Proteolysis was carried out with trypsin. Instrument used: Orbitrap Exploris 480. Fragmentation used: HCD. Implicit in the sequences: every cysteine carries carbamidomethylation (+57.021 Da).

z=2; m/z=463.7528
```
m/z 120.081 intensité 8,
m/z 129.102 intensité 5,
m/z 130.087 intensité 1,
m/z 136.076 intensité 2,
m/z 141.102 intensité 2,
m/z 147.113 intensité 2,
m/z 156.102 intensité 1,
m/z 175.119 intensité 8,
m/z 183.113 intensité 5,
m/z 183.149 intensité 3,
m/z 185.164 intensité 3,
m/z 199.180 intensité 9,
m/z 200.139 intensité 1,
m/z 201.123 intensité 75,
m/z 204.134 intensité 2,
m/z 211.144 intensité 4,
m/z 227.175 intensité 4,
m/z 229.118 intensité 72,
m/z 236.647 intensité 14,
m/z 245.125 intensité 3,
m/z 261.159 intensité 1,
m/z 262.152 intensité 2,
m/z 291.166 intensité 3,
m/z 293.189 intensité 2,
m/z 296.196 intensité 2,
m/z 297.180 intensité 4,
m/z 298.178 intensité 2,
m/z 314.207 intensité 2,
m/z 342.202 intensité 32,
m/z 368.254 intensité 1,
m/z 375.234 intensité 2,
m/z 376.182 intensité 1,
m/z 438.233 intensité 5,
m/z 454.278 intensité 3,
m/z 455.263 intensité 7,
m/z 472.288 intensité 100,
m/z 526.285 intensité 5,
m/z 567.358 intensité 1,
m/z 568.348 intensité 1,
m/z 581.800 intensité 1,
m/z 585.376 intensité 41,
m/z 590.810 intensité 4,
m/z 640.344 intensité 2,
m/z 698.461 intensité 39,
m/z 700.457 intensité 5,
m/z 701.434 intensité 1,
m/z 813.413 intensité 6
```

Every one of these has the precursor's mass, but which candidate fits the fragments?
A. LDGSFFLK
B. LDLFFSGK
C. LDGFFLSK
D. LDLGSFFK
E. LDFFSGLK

B - LDLFFSGK. The counts of b and y ions that match are 3 for A, 7 for B, 3 for C, 4 for D and 4 for E.

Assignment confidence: confident
Fragment assignments: {"120.081": "imm. F", "129.102": "y1-H2O", "130.087": "y1-NH3", "147.113": "y1", "201.123": "a2", "204.134": "y2", "229.118": "b2", "261.159": "internal LF", "291.166": "y3", "314.207": "a3", "342.202": "b3", "438.233": "y4", "813.413": "y7"}